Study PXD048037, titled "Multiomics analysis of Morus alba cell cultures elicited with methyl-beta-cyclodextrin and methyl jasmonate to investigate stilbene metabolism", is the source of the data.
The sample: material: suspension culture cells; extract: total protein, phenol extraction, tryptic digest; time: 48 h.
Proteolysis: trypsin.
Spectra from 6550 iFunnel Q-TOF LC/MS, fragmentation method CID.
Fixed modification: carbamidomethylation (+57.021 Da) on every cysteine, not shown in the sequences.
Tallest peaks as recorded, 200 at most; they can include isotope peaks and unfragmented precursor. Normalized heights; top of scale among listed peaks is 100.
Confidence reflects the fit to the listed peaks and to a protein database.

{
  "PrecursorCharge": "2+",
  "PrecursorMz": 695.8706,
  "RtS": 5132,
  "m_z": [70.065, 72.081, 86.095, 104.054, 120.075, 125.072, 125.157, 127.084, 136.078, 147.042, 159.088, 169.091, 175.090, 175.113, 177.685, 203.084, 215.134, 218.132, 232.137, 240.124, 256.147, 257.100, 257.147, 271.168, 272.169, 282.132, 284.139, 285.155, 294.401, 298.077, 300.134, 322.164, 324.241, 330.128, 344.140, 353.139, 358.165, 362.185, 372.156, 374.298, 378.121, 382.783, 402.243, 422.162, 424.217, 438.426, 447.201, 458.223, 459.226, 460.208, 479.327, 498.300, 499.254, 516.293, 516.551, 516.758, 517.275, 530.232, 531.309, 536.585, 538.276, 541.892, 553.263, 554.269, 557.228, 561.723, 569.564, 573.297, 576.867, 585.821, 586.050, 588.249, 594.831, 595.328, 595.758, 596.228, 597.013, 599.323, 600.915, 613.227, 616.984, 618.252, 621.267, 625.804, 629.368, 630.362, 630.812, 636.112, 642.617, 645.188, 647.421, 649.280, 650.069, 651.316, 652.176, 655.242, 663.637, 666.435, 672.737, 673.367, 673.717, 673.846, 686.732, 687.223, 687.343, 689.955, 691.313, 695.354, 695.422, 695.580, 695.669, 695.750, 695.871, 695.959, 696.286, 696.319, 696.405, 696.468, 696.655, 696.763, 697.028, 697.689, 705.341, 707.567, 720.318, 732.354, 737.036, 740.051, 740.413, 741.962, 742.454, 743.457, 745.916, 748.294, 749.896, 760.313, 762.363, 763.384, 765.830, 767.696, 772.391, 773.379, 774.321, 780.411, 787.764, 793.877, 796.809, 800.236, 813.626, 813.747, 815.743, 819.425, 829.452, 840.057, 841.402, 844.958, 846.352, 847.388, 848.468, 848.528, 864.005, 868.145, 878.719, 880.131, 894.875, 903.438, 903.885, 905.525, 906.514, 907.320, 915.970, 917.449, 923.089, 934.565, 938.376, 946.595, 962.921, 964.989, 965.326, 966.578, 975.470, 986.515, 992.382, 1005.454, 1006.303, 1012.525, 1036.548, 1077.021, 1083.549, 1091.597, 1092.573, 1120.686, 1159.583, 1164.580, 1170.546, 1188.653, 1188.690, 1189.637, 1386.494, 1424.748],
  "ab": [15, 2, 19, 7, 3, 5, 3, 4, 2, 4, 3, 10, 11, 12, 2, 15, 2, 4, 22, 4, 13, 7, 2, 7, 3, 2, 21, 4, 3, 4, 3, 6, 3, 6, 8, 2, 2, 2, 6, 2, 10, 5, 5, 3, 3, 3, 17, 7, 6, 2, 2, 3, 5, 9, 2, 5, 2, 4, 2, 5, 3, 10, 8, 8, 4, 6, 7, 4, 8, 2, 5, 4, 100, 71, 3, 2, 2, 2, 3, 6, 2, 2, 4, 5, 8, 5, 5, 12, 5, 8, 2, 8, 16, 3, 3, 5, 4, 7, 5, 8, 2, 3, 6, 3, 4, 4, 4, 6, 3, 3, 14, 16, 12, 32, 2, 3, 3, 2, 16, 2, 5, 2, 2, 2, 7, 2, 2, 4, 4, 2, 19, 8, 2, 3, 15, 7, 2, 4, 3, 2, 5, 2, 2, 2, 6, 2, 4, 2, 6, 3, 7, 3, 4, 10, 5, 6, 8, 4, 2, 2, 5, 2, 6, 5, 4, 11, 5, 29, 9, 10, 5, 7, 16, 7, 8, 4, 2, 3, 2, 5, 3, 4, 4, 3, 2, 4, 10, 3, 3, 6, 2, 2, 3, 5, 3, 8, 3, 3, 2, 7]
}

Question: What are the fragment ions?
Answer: 232.137 y2 +GR; 402.243 y4 +AV; 516.293 y5 +N; 629.368 y6 +L; 742.454 y7 +L; 905.525 y8 +Y; 1091.597 y9 +W; 1188.653 y10 +P; 594.831 y10++; 203.084 b2 +MA; 300.134 b3 +P; 649.280 b5 +WY; 762.363 b6 +L; 1159.583 b10; 499.254 y5-NH3; 282.132 b3-H2O; 175.090 a2; 687.343 p-NH3++; 695.871 p++; 285.155 internal NAV; 447.201 internal PWY; 673.367 internal PWYLL; 70.065 P immonium; 72.081 V immonium; 86.095 L/I immonium; 104.054 M immonium; 136.078 Y immonium; 595.328 y10++ iso1; 743.457 y7 iso1

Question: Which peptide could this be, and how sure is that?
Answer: MAPWYLLNAVGR
P(correct): 99%
Other contenders: n/a

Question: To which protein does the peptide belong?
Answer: Uncharacterized protein (L484_010796, W9SIL0, Morus notabilis), residues 121 to 132.

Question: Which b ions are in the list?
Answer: b2, b3, b5, b6 and b10.

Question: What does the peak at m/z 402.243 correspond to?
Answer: What appears at m/z 402.243 is y4, namely the last 4 residues (AVGR), charge 1+.

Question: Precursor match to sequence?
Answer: Calculated m/z 695.8686 implies an error of +2.8 ppm.